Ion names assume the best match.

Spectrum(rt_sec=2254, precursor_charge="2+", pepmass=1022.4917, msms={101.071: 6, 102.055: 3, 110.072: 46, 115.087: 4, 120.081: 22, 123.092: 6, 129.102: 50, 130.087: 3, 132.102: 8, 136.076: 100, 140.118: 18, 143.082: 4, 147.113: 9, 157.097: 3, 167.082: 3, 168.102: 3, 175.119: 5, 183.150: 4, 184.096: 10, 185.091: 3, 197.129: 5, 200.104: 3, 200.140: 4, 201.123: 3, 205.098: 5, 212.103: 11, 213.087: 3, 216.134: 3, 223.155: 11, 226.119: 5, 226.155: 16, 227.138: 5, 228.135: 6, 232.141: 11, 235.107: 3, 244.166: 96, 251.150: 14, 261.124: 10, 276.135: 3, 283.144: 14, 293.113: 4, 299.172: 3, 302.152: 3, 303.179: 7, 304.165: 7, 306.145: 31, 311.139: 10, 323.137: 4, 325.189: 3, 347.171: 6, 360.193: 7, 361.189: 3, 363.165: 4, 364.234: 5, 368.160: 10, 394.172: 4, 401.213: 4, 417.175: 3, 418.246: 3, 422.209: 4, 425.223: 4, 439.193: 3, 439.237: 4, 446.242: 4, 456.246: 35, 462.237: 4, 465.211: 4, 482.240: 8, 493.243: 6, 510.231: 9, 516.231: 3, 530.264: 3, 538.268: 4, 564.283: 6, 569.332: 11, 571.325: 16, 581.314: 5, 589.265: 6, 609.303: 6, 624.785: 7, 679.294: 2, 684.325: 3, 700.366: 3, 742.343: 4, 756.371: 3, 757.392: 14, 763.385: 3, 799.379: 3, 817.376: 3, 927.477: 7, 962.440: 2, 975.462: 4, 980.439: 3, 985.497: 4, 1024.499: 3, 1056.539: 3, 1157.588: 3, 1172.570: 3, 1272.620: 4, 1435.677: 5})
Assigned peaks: 115.087 -> a2 | 120.081 -> immonium F | 129.102 -> y1-H2O | 130.087 -> y1-NH3 | 136.076 -> immonium Y | 143.082 -> b2 | 147.113 -> y1 | 157.097 -> int. GV | 185.091 -> int. PD-CO | 205.098 -> int. FG | 213.087 -> int. PD | 226.155 -> y2-H2O | 227.138 -> y2-NH3 | 235.107 -> int. AY | 244.166 -> y2 | 283.144 -> int. YF-CO | 302.152 -> int. GML | 304.165 -> int. FGV | 306.145 -> b3 | 311.139 -> int. YF | 368.160 -> int. YFG | 456.246 -> y4 | 482.240 -> a5 | 510.231 -> b5 | 516.231 -> int. DTAK[Succinyl] | 530.264 -> int. K[Succinyl]GML | 569.332 -> y5 | 609.303 -> b6 | 700.366 -> y6 | 757.392 -> y7 | 985.497 -> y8 | 1056.539 -> y9 | 1157.588 -> y10 | 1272.620 -> y11 | 1435.677 -> y12
Best hit: AAYFGVYDTAK[Succinyl]GMLPDPK
Posterior probability: 99%
PTMs: succinylation on K11
Formula: C94H138N20O29S
Precursor mass error: +1.4 ppm
Explained intensity: 57%
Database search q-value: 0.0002
Organism: Mus musculus
Precursor neutral mass: 2042.969 Da
Order taken from the database: F4-G5, P15-D16

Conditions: The sample is from Mus musculus. Digested with trypsin. Acquired on Q Exactive HF with HCD.